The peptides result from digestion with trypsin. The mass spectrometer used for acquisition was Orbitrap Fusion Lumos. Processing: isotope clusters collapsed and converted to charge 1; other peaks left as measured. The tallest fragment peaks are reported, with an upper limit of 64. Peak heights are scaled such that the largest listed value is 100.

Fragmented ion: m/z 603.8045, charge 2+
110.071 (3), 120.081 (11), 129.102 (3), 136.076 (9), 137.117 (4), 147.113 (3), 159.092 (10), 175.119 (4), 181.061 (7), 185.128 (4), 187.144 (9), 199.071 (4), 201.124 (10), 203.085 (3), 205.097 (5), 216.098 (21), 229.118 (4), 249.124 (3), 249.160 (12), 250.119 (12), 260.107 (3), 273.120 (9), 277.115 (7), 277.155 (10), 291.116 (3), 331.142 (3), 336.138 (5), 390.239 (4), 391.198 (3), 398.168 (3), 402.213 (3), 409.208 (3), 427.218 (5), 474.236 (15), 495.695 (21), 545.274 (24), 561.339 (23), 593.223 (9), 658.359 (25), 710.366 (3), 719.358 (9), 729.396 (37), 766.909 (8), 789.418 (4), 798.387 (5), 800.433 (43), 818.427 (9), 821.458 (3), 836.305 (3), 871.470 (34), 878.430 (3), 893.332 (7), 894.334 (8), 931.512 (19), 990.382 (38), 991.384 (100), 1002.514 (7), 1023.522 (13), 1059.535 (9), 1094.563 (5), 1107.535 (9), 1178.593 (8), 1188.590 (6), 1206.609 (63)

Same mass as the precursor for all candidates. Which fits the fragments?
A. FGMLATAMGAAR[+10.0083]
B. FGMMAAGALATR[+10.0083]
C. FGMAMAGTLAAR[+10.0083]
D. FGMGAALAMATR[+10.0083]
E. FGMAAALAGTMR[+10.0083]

FGMAAALAGTMR[+10.0083], labeled E. The b and y ions that match come to 6 for A, 6 for B, 7 for C, 7 for D and 11 for E.

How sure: confident
Peak identities: 1206.609 is precursor, 800.433 is y8, 729.396 is y7, 871.470 is y9, 658.359 is y6, 545.274 is y5, 474.236 is y4, 120.081 is imm(F), 1059.535 is y11, 1002.514 is y10, 336.138 is b3, 205.097 is b2, 185.128 is y1, 260.107 is internal-GMA, 331.142 is internal-GMAA